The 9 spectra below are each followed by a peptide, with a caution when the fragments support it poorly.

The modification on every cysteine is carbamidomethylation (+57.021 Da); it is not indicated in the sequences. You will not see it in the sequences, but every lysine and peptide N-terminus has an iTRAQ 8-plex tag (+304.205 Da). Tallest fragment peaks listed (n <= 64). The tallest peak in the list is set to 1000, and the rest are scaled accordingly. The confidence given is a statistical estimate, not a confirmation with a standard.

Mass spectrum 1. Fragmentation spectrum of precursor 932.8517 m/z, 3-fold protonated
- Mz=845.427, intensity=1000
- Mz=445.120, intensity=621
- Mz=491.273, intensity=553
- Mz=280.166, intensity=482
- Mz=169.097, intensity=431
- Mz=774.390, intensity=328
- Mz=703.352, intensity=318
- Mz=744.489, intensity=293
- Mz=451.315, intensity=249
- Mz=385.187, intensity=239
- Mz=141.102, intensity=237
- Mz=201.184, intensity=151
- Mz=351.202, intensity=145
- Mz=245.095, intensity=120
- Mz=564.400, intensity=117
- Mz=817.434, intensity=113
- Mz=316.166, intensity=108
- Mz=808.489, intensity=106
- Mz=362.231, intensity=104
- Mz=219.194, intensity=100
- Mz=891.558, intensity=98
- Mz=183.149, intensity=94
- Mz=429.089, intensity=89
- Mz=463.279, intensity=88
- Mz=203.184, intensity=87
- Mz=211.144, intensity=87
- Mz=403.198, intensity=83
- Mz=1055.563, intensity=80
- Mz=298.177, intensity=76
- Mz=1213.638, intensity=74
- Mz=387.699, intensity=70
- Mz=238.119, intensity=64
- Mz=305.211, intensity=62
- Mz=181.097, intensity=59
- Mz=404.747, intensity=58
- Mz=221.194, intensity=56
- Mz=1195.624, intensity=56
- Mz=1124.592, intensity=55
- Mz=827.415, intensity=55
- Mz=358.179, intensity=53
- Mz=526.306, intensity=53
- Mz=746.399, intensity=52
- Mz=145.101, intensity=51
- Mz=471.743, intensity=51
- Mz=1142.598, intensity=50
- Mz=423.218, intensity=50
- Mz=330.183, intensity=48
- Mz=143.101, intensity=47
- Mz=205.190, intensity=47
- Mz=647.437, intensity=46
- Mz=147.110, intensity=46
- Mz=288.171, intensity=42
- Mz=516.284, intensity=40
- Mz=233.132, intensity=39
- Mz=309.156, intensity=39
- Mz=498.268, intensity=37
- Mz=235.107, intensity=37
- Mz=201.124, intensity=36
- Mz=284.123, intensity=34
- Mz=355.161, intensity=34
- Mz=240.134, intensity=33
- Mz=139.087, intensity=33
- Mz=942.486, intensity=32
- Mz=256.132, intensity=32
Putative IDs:
* GEPDAAPLSAPAFSLIFPM[Oxidation]LK (prob. 0.99)
Explained intensity: 74%; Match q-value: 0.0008; Order taken from the database: P3-D4, P11-F17, P18-M19
Peak identities: 451.315 [y1] | 564.400 [y2] | 808.489 [y4] | 404.747 [y4^2+] | 362.231 [b1] | 491.273 [b2] | 703.352 [b4] | 774.390 [b5] | 845.427 [b6] | 942.486 [b7] | 1055.563 [b8] | 1142.598 [b9] | 1213.638 [b10] | 647.437 [y3-CH4SO] | 744.489 [y4-CH4SO] | 891.558 [y5-CH4SO] | 526.306 [y6-NH3^2+] | 827.415 [b6-H2O] | 1124.592 [b9-H2O] | 1195.624 [b10-H2O] | 463.279 [a2] | 746.399 [a5] | 817.434 [a6] | 141.102 [AP-CO internal] | 169.097 [AP internal] | 183.149 [PL-CO internal] | 201.124 [LS internal] | 211.144 [PL internal] | 235.107 [FS internal] | 238.119 [SAP-H2O internal] | 240.134 [AAP internal] | 245.095 [PM[Oxidation] internal] | 256.132 [SAP internal] | 280.166 [PLS-H2O internal] | 284.123 [PDA internal] | 298.177 [PLS internal] | 316.166 [PAF internal] | 355.161 [PDAA internal] | 358.179 [PM[Oxidation]L internal] | 403.198 [PAFS internal] | 516.284 [PAFSL internal] | 305.211 [intact tag]

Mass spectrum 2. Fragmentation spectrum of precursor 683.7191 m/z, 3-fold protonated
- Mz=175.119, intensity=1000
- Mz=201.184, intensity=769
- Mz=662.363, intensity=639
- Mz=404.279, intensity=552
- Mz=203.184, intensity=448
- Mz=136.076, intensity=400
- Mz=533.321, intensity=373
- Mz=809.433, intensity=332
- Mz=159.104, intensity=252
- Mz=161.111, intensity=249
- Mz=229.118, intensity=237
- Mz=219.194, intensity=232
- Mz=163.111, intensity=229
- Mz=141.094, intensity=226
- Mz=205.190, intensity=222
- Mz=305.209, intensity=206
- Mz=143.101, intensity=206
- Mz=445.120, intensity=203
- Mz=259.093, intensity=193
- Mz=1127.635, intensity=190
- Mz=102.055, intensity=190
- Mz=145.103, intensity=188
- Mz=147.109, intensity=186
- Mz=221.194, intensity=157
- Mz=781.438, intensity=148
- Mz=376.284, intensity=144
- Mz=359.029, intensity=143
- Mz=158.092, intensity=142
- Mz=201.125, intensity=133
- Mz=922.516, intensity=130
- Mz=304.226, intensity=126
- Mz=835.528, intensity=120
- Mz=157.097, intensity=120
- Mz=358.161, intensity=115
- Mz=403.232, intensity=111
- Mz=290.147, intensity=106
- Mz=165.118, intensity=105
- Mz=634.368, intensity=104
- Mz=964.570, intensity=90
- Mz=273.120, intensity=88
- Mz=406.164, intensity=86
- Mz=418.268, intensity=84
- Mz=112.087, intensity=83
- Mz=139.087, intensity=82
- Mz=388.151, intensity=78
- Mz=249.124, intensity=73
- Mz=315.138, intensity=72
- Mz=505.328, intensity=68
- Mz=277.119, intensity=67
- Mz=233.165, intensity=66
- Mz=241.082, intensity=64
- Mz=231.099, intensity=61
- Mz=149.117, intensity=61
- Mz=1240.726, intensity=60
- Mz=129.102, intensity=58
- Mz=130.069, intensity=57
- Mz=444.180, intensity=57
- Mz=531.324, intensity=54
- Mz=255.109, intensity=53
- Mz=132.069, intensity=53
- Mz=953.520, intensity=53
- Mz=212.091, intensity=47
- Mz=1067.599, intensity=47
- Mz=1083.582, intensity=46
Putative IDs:
* VEEFLYEKLDR (prob. 0.99)
Explained intensity: 56%; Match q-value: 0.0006; From protein: Endophilin-B2 (Sh3glb2, Q5PPJ9); Order taken from the database: none
Peak identities: 175.119 [y1] | 290.147 [y2] | 403.232 [y3] | 835.528 [y4] | 418.268 [y4^2+] | 964.570 [y5] | 1127.635 [y6] | 1240.726 [y7] | 404.279 [b1] | 533.321 [b2] | 662.363 [b3] | 809.433 [b4] | 922.516 [b5] | 158.092 [y1-NH3] | 273.120 [y2-NH3] | 376.284 [a1] | 505.328 [a2] | 634.368 [a3] | 781.438 [a4] | 201.125 [LD-CO internal] | 229.118 [LD internal] | 231.099 [EE-CO internal] | 241.082 [EE-H2O internal] | 249.124 [EF-CO internal] | 259.093 [EE internal] | 277.119 [EF internal] | 388.151 [EEF-H2O internal] | 406.164 [EEF internal] | 102.055 [immonium E] | 112.087 [immonium R-NH3] | 136.076 [immonium Y] | 305.209 [intact tag]

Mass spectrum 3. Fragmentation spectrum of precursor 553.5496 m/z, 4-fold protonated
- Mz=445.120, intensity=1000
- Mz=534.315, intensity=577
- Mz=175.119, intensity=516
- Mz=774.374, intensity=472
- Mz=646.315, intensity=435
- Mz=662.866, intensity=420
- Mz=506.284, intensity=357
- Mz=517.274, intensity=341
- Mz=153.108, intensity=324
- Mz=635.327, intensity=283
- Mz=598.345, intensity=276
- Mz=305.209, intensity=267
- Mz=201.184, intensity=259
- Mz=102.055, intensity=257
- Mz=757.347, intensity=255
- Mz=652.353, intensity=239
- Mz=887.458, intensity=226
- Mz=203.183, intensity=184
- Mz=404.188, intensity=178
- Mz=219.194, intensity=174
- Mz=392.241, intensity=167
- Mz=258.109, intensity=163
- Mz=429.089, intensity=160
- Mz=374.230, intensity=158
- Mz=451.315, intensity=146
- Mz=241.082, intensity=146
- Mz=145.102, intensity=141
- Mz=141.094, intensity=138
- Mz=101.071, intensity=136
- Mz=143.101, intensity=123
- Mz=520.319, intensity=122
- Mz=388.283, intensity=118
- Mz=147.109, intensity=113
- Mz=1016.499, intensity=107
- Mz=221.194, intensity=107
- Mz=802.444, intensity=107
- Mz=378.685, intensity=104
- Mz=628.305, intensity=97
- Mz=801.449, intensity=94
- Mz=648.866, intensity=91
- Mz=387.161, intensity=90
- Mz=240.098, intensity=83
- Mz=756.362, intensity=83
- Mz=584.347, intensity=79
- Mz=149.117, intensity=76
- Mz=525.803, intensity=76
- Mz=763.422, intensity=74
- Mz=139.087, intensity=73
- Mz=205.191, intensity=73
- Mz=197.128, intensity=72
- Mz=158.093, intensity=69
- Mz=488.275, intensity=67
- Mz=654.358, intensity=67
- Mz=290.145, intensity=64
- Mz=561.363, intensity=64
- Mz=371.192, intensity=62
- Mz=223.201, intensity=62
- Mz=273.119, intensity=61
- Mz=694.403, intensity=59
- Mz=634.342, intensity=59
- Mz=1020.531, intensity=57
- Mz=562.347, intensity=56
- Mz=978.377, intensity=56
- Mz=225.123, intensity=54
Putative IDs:
* SNEKQELQELNDR (prob. 0.99)
Explained intensity: 58%; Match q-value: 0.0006; Order taken from the database: none
Peak identities: 175.119 [y1] | 290.145 [y2] | 404.188 [y3] | 517.274 [y4] | 646.315 [y5] | 774.374 [y6] | 887.458 [y7] | 1016.499 [y8] | 392.241 [b1] | 506.284 [b2] | 635.327 [b3] | 534.315 [b4^2+] | 598.345 [b5^2+] | 662.866 [b6^2+] | 158.093 [y1-NH3] | 273.119 [y2-NH3] | 387.161 [y3-NH3] | 628.305 [y5-H2O] | 756.362 [y6-H2O] | 757.347 [y6-NH3] | 378.685 [y6-H2O^2+] | 488.275 [b2-H2O] | 525.803 [b4-NH3^2+] | 654.358 [b6-NH3^2+] | 240.098 [QE-H2O internal] | 258.109 [QE internal] | 371.192 [QEL internal] | 561.363 [KQ internal] | 562.347 [EK internal] | 101.071 [immonium Q] | 102.055 [immonium E] | 305.209 [intact tag]

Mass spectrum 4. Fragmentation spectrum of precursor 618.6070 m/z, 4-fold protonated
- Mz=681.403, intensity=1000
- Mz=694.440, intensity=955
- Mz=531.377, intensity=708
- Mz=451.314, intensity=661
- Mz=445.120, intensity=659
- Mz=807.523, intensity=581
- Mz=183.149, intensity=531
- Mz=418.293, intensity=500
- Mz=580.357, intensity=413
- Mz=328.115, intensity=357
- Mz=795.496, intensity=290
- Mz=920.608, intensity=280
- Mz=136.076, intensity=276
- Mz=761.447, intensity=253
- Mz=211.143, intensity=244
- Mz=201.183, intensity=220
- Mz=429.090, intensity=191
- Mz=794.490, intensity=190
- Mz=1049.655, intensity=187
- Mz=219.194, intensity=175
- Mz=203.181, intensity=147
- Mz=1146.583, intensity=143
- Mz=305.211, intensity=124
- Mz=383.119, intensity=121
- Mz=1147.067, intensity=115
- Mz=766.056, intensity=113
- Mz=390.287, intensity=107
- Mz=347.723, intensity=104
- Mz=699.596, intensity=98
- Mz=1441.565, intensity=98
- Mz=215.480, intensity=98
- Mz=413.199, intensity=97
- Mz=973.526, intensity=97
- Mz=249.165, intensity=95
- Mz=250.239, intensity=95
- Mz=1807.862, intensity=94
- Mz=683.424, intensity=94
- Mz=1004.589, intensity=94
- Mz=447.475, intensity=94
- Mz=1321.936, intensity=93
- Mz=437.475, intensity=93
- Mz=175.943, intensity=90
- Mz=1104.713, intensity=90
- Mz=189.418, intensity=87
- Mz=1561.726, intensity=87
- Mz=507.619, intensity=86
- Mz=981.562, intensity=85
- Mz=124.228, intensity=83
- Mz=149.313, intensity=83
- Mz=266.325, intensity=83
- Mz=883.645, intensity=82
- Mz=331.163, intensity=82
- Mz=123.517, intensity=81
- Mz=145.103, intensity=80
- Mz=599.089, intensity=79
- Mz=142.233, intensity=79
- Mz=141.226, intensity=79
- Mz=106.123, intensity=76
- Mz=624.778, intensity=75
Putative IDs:
* LLYLLESTDDPIITEK (prob. 0.99)
Explained intensity: 57%; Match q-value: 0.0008; Order taken from the database: S7-I12
Peak identities: 451.314 [y1] | 580.357 [y2] | 681.403 [y3] | 794.490 [y4] | 418.293 [b1] | 531.377 [b2] | 694.440 [b3] | 807.523 [b4] | 920.608 [b5] | 1049.655 [b6] | 183.149 [PI-CO internal] | 211.143 [PI internal] | 328.115 [DDP internal] | 136.076 [immonium Y] | 305.211 [intact tag]

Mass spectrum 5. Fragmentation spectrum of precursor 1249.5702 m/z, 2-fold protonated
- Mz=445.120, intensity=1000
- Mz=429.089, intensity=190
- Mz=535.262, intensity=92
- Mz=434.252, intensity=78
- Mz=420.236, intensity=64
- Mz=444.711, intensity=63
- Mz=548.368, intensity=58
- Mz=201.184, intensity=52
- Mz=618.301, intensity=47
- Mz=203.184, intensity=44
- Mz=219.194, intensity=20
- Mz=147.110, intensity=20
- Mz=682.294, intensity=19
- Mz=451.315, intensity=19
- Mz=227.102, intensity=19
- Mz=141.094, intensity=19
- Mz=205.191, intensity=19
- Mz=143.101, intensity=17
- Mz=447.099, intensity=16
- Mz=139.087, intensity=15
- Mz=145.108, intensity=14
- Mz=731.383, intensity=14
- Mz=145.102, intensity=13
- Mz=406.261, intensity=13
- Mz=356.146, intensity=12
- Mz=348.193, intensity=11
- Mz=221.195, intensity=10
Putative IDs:
* DDM[Oxidation]IFEDCGSM[Oxidation]PSEPK (prob. 0.90)
Explained intensity: 16%; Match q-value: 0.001; From protein: Sodium/potassium-transporting ATPase subunit beta-1 (Atp1b1, P07340); Order taken from the database: I4-E14
Peak identities: 451.315 [y1] | 548.368 [y2] | 420.236 [b1] | 535.262 [b2] | 682.294 [b3] | 618.301 [b3-CH4SO] | 731.383 [b4-CH4SO]

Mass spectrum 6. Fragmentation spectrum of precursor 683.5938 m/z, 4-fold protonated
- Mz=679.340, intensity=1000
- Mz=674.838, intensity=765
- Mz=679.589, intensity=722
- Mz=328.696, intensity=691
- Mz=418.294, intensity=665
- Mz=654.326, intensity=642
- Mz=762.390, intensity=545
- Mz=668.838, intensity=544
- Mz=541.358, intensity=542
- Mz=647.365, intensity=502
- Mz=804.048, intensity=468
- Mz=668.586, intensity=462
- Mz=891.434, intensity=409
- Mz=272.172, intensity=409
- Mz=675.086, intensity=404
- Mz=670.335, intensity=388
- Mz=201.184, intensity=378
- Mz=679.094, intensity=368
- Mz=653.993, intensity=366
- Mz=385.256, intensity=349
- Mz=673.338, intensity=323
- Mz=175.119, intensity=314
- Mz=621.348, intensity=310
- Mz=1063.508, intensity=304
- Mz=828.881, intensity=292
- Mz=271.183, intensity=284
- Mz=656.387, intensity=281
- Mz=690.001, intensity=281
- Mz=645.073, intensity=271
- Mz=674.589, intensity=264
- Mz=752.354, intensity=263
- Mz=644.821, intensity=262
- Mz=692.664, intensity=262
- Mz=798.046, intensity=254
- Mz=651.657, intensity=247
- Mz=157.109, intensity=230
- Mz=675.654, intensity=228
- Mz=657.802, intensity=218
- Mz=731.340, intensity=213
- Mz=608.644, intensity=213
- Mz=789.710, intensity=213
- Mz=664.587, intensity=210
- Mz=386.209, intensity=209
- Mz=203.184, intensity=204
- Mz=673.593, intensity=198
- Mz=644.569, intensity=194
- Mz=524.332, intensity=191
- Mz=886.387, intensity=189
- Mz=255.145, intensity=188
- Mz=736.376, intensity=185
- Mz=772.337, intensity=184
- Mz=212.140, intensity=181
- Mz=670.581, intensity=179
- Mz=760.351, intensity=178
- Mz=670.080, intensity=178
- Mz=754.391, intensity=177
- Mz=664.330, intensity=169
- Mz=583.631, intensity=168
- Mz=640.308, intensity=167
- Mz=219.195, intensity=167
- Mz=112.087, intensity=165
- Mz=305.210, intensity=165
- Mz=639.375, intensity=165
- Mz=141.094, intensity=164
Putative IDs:
* LGGDDEERESSLRPDDDRIPR (prob. 0.99)
Explained intensity: 48%; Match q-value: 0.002; From protein: Eukaryotic translation initiation factor 3 subunit A (Eif3a, Q1JU68); Order taken from the database: G2-D4, E7-R13, P14-D15
Peak identities: 175.119 [y1] | 272.172 [y2] | 385.256 [y3] | 541.358 [y4] | 271.183 [y4^2+] | 656.387 [y5] | 328.696 [y5^2+] | 386.209 [y6^2+] | 418.294 [b1] | 647.365 [b4] | 762.390 [b5] | 891.434 [b6] | 583.631 [b13^3+] | 654.326 [b15^3+] | 692.664 [b16^3+] | 157.109 [y1-H2O] | 255.145 [y2-NH3] | 524.332 [y4-NH3] | 754.391 [y6-NH3] | 731.340 [b11-H2O^2+] | 679.094 [prec-H2O^4+] | 679.340 [prec-NH3^4+] | 112.087 [immonium R-NH3] | 305.210 [intact tag] | 679.589 [prec-NH3^4+ 13C]

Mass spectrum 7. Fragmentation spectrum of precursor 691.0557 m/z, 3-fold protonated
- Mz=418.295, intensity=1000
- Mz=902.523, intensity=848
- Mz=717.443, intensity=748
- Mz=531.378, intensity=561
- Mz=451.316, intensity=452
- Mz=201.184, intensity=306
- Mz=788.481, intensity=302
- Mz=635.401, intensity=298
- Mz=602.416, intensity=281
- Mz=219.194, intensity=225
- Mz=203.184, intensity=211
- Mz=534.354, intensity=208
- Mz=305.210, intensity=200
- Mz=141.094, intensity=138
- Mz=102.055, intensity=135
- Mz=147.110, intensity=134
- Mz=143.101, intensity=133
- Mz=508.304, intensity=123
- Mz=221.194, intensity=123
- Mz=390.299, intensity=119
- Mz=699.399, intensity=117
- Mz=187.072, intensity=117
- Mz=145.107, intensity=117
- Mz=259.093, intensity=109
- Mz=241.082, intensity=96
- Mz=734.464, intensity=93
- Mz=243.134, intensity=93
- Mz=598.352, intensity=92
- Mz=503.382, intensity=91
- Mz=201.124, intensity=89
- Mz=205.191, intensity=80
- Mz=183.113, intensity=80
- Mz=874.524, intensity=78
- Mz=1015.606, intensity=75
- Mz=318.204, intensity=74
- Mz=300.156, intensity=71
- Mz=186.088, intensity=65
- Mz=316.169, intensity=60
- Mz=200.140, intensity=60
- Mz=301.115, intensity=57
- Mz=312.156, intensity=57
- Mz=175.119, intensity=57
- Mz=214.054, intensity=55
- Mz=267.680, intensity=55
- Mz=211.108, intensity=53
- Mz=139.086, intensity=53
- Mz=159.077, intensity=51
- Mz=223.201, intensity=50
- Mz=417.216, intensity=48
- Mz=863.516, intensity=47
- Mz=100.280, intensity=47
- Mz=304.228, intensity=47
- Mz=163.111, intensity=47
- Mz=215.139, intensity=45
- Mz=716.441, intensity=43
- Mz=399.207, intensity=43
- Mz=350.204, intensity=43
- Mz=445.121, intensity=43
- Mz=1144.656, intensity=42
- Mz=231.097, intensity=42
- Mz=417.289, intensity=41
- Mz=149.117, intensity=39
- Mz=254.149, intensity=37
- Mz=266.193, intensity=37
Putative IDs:
* LLADANLEEVTM[Oxidation]K (prob. 0.99)
Explained intensity: 73%; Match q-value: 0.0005; From protein: Protein DEK (Dek, Q6AXS3); Order taken from the database: E9-V10
Peak identities: 451.316 [y1] | 598.352 [y2] | 699.399 [y3] | 350.204 [y3^2+] | 418.295 [b1] | 531.378 [b2] | 602.416 [b3] | 717.443 [b4] | 788.481 [b5] | 902.523 [b6] | 1015.606 [b7] | 1144.656 [b8] | 534.354 [y2-CH4SO] | 635.401 [y3-CH4SO] | 318.204 [y3-CH4SO^2+] | 734.464 [y4-CH4SO] | 863.516 [y5-CH4SO] | 390.299 [a1] | 503.382 [a2] | 874.524 [a6] | 159.077 [AD-CO internal] | 183.113 [VT-H2O internal] | 186.088 [AN internal] | 187.072 [AD internal] | 201.124 [VT internal] | 215.139 [LE-CO internal] | 231.097 [EE-CO internal] | 241.082 [EE-H2O internal] | 243.134 [LE internal] | 259.093 [EE internal] | 300.156 [LAD internal] | 301.115 [DAN internal] | 102.055 [immonium E] | 305.210 [intact tag]

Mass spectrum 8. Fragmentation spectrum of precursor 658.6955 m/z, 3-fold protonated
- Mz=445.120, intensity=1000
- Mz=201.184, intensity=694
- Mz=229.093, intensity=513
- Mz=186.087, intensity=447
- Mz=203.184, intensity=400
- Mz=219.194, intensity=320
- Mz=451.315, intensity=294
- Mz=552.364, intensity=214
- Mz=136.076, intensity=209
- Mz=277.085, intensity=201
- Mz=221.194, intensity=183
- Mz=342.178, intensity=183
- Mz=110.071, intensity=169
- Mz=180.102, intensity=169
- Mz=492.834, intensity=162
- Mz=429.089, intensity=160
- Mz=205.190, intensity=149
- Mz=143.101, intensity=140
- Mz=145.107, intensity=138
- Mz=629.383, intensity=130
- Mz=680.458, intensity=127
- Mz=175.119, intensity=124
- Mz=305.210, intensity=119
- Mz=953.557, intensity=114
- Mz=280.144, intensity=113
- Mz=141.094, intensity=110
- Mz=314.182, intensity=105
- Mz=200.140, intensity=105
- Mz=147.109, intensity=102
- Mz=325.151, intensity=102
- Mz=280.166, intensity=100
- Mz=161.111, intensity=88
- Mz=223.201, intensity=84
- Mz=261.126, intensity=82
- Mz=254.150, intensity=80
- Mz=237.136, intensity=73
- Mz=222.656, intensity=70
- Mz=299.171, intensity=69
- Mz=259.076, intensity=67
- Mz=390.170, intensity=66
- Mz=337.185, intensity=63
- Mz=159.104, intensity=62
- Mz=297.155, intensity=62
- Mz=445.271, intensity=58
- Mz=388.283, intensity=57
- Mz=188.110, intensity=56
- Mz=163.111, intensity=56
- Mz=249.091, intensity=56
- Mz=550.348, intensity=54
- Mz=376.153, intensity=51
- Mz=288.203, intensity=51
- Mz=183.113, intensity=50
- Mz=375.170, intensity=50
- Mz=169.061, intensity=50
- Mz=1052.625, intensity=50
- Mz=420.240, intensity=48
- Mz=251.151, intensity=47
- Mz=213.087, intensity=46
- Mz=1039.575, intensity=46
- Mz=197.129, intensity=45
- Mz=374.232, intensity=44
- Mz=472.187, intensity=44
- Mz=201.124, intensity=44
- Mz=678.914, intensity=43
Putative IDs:
* TSSPEESIRMTK (prob. 0.60)
Peak identities: 451.315 [y1] | 552.364 [y2] | 305.210 [intact tag]

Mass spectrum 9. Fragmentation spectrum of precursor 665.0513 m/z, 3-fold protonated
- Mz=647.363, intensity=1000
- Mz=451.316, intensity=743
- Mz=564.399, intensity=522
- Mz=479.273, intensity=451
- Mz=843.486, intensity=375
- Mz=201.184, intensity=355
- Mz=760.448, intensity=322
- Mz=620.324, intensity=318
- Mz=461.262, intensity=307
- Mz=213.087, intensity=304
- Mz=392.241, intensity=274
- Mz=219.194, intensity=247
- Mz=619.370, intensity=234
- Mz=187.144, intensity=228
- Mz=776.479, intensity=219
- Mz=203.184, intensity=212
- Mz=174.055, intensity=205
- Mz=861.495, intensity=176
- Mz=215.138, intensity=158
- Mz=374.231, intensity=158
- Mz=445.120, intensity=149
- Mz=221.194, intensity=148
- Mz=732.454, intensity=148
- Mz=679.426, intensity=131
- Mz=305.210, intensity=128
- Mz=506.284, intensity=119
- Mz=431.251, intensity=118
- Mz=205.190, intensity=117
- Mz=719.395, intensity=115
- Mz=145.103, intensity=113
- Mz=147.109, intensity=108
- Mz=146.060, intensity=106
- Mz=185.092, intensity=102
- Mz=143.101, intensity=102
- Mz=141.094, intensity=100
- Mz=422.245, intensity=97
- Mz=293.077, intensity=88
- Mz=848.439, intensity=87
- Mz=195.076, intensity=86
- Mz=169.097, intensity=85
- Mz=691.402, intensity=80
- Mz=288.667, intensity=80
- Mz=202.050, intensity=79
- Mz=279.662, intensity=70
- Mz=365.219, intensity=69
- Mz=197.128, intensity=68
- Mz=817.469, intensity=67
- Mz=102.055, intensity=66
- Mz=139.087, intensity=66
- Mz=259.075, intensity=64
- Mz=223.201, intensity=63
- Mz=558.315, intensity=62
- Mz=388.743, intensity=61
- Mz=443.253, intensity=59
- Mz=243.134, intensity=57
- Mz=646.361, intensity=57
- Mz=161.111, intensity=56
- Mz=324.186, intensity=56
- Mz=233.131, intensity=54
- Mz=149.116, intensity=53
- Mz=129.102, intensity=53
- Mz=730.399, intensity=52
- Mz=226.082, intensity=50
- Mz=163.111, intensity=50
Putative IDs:
* SSPAITLENPDIK (prob. 0.99)
Explained intensity: 59%; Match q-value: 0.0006; From protein: NADH-cytochrome b5 reductase 3 (Cyb5r3, P20070); Order taken from the database: P3-A4, L7-N9
Peak identities: 451.316 [y1] | 564.399 [y2] | 679.426 [y3] | 776.479 [y4] | 388.743 [y4^2+] | 392.241 [b1] | 479.273 [b2] | 647.363 [b4] | 760.448 [b5] | 861.495 [b6] | 461.262 [b2-H2O] | 558.315 [b3-H2O] | 843.486 [b6-H2O] | 619.370 [a4] | 732.454 [a5] | 169.097 [PA internal] | 185.092 [SP internal] | 187.144 [IT-CO internal] | 197.128 [IT-H2O internal] | 213.087 [PD internal] | 215.138 [IT internal] | 243.134 [LE internal] | 102.055 [immonium E] | 305.210 [intact tag]

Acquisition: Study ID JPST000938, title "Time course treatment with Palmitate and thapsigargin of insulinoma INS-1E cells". The sample was taken from Rattus rattus. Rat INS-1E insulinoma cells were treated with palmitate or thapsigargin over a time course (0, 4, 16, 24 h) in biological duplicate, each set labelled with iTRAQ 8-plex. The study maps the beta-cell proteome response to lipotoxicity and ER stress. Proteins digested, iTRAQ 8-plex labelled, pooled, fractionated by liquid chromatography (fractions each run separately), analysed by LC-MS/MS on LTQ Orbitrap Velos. The digest was prepared with trypsin. Which instrument and fragmentation? LTQ Orbitrap Velos and HCD.